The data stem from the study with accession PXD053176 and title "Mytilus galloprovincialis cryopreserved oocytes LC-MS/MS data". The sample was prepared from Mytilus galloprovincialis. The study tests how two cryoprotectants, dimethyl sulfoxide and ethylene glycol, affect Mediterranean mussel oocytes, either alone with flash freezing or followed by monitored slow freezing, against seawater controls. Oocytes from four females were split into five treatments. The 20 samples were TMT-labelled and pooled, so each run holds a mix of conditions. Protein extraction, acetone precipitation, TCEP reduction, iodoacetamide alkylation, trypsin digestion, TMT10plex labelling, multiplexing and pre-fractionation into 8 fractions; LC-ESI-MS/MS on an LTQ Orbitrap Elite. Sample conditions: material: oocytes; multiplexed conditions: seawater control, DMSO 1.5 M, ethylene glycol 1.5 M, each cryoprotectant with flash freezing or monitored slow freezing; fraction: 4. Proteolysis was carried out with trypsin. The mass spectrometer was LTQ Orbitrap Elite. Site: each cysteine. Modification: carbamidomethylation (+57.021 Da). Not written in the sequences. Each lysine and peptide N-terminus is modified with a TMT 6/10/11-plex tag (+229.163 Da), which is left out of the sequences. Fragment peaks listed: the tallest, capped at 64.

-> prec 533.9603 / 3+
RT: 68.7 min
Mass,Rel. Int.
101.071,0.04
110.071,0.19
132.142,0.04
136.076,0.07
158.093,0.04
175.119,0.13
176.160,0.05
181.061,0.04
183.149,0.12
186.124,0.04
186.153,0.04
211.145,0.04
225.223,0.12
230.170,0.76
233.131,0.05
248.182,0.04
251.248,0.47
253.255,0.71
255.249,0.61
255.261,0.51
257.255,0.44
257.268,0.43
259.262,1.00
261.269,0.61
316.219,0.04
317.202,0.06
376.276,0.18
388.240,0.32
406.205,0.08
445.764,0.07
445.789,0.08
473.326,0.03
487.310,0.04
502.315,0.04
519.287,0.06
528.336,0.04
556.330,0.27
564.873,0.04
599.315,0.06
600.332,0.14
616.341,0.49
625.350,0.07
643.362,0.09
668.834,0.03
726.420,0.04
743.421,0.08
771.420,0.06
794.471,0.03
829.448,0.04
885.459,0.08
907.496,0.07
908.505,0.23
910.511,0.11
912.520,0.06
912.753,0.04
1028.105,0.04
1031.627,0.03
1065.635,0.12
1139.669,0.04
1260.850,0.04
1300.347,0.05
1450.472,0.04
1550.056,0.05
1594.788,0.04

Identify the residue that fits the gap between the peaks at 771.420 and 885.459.
The separation is 114.039, consistent with asparagine (N) at residue mass 114.043.

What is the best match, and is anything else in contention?
1. SAPASQNVPLSGSR, 0.99

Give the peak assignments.
immonium Q = 101.071; y1-NH3 = 158.093; y1 = 175.119; intact tag = 230.170; b1 = 317.202; b2 = 388.240; y4 = 406.205; y5 = 519.287; a4 = 528.336; b4 = 556.330; y6-NH3 = 599.315; y6 = 616.341; b5-H2O = 625.350; b5 = 643.362; a6 = 743.421; b6 = 771.420; y8 = 829.448; b7 = 885.459